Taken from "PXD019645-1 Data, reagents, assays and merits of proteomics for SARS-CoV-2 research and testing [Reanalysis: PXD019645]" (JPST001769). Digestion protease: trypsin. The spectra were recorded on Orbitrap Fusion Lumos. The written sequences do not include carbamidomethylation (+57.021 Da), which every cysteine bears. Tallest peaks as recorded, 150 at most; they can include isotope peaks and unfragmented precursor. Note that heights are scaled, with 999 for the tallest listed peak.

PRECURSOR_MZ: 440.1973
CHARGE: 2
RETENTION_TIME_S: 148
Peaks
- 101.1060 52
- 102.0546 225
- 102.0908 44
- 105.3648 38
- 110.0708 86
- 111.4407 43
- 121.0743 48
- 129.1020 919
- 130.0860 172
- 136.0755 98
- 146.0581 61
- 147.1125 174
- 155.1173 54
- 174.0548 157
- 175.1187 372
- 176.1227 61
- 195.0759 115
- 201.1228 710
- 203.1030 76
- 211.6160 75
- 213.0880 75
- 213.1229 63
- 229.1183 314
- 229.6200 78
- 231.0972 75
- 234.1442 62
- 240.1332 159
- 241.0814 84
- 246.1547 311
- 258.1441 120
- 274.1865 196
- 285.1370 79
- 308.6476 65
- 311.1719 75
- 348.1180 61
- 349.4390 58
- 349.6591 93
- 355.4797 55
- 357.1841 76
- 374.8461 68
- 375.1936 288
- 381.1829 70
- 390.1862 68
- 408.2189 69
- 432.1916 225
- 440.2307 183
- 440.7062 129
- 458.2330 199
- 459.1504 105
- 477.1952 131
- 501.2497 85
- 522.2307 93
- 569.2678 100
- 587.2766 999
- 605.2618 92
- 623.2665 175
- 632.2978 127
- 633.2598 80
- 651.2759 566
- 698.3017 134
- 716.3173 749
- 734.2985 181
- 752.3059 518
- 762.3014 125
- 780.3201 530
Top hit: VEEM(ox)EAR, high, 99%
Modified residues: oxidation on M4; Elemental formula: C34H58N10O15S; Calculated mass: 878.3804 Da; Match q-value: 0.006
Fragment ions: 102.05: immonium E, 175.12: y1, 176.12: y1 13C, 201.12: a2, 229.12: b2, 246.15: y2, 357.18: y3-H2O, 375.19: y3, 458.23: y4-CH4SO, 522.23: y4, 587.28: y5-CH4SO, 633.26: y5-H2O, 651.28: y5, 716.32: y6-CH4SO, 762.30: y6-H2O, 780.32: y6